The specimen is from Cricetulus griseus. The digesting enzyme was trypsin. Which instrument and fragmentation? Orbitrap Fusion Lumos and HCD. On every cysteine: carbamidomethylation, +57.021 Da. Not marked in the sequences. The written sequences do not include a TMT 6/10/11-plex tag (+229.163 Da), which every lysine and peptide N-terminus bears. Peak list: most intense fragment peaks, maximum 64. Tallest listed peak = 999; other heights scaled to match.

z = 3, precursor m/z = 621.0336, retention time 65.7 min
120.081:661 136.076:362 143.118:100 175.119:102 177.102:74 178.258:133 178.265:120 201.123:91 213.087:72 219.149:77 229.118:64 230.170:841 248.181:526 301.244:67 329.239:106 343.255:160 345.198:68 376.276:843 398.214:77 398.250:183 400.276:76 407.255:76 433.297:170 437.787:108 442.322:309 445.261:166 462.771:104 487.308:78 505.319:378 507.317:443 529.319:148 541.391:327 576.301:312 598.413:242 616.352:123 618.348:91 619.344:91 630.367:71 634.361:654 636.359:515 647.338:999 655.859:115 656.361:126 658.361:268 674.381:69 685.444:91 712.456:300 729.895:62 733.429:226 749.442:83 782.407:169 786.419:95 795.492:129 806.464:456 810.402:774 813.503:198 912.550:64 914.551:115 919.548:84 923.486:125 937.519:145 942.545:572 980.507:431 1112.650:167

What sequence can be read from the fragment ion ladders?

For precursor m/z 621.0336 and charge 3+: neutral mass 1860.079 Da.

y series, read from the C-terminus, beginning at water plus a proton (19.018):
y1 376.276: +357.258 = K(+229.16)
y2 507.317: +131.041 = M
y3 636.359: +129.042 = E
y4 749.442: +113.083 = L/I
y5 806.464: +57.022 = G
y6 919.548: +113.084 = L/I
Whole peptide (MH+) minus the last y ion: 941.54 = a gap of unknown composition

b ions read from the N-terminal end; the starting point is a proton (1.007):
b1 343.255: +342.248 = L/I with the terminal +229.16
b2 442.322: +99.067 = V
b3 541.391: +99.069 = V
b4 598.413: +57.022 = G
b5 712.456: +114.043 = N
b6 813.503: +101.047 = T
b7 942.545: +129.042 = E
b9 1112.650: +170.105 = tentatively A + V, or G + L/I, order unknown

matched_peptide = LVVGNTEIGIEMK; calculated_mass = 1860.080 Da. These steps cannot tell L from I.

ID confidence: confident
Assignments:
230.170  cleaved tag
343.255  b1
376.276  y1
442.322  b2
507.317  y2
541.391  b3
598.413  b4
618.348  y3-H2O
636.359  y3
712.456  b5
749.442  y4
795.492  b6-H2O
806.464  y5
813.503  b6
914.551  a7
919.548  y6
942.545  b7
1112.650  b9